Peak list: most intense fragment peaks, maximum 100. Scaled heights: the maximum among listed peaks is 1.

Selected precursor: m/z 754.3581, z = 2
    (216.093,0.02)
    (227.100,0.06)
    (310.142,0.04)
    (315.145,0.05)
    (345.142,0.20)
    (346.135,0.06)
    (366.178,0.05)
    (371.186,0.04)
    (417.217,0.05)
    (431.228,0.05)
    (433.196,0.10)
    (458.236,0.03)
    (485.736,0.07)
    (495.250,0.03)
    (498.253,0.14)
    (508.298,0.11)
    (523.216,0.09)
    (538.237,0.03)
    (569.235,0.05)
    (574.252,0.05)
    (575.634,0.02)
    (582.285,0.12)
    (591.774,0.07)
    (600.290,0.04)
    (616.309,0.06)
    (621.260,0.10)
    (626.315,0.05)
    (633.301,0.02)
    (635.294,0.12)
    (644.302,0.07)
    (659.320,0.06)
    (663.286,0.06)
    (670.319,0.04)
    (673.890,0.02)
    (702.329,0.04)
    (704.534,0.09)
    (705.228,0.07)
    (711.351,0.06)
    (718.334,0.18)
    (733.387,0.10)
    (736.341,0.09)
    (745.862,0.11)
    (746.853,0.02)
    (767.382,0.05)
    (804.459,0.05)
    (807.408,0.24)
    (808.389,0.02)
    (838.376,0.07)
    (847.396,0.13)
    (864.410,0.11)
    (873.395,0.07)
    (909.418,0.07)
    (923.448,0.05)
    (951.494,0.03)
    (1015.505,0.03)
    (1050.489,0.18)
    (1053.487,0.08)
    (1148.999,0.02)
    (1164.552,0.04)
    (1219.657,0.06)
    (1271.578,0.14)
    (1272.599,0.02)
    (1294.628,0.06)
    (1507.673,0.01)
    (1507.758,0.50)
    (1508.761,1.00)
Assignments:
635.294  y6
736.341  y7 +T
864.410  y8 +Q
1050.489  y9 +W
582.285  y10++ +I
345.142  b3 +SQE
644.302  b5 +IW
873.395  b7 +QT
718.334  y7-H2O
847.396  y8-NH3
702.329  y12-NH3++
616.309  a5
Sequence: SQEIWQTATDSNK - fairly confident
Monoisotopic mass: 1506.6951 Da; Explained intensity: 23%; Bond coverage: 5 of 12; Protein: Uncharacterized conserved protein, DUF1501 family (SAMN05444388_11138, A0A1M5T9K3); Residues: 120-132; Species: Flavobacterium johnsoniae; Observed mass: 1506.702 Da; Stretches of unproven order: S1-E3, A8-K13

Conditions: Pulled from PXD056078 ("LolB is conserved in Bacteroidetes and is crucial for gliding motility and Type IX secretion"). Biological source: Flavobacterium johnsoniae. Protease: trypsin. Spectra from timsTOF Pro.